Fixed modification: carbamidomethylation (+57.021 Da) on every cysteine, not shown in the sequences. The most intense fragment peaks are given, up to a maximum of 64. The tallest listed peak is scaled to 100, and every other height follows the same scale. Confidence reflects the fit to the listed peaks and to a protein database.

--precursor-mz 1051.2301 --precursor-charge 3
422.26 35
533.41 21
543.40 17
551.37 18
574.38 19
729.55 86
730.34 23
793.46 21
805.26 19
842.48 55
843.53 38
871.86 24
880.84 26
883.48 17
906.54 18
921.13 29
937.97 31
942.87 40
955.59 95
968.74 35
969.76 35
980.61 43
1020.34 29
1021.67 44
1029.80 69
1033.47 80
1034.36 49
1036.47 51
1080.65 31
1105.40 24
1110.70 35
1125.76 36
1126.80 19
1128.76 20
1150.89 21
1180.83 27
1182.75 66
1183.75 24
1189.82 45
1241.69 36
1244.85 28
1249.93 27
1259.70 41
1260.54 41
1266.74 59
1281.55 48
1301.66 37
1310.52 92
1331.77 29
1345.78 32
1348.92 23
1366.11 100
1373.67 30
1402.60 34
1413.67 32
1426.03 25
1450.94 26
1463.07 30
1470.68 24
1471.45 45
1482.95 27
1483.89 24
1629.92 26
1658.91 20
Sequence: ANYLASPQLVVAYALAGTVDIDLQNEPIGK[+8.0142], 0.90
PTMs: a heavy SILAC label on K30 | Formula: C136[13C]6H227N33[15N]2O45 | Calculated monoisotopic mass: 3150.6692 Da | Precursor mass error: -0.2 ppm | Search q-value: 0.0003 | Protein: Aconitate hydratase A (acnA, P63433) | Protein positions: 554-583 | Precursor neutral mass: 3150.668 Da | Order taken from the database: A1-Y3, P7-T18, V19-I21, Q24-N25, P27-I28, G29-K30
Peak assignments:
422.26 35 = y4
533.41 21 = b5 or y5-H2O
543.40 17 = none
551.37 18 = y5
574.38 19 = none
729.55 86 = none
730.34 23 = none
793.46 21 = y7
805.26 19 = none
842.48 55 = none
843.53 38 = none
871.86 24 = none
880.84 26 = none
883.48 17 = none
906.54 18 = y8
921.13 29 = none
937.97 31 = none
942.87 40 = none
955.59 95 = none
968.74 35 = none
969.76 35 = none
980.61 43 = none
1020.34 29 = none
1021.67 44 = y9
1029.80 69 = none
1033.47 80 = none
1034.36 49 = none
1036.47 51 = none
1080.65 31 = none
1105.40 24 = none
1110.70 35 = none
1125.76 36 = none
1126.80 19 = none
1128.76 20 = none
1150.89 21 = none
1180.83 27 = none
1182.75 66 = none
1183.75 24 = none
1189.82 45 = none
1241.69 36 = none
1244.85 28 = none
1249.93 27 = none
1259.70 41 = none
1260.54 41 = none
1266.74 59 = y24 2+
1281.55 48 = none
1301.66 37 = b25 2+
1310.52 92 = y25 2+
1331.77 29 = y12-NH3
1345.78 32 = y26 2+
1348.92 23 = y12
1366.11 100 = b26 2+
1373.67 30 = b13-NH3
1402.60 34 = y27 2+
1413.67 32 = none
1426.03 25 = none
1450.94 26 = none
1463.07 30 = none
1470.68 24 = b28 2+
1471.45 45 = none
1482.95 27 = none
1483.89 24 = none
1629.92 26 = none
1658.91 20 = none

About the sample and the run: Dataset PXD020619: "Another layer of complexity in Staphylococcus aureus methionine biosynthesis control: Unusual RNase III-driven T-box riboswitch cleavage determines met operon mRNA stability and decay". Sample organism: Staphylococcus aureus subsp. aureus str. Newman. Protease for the digest: trypsin. Fragments were measured at unit resolution, so match them within 0.5 m/z.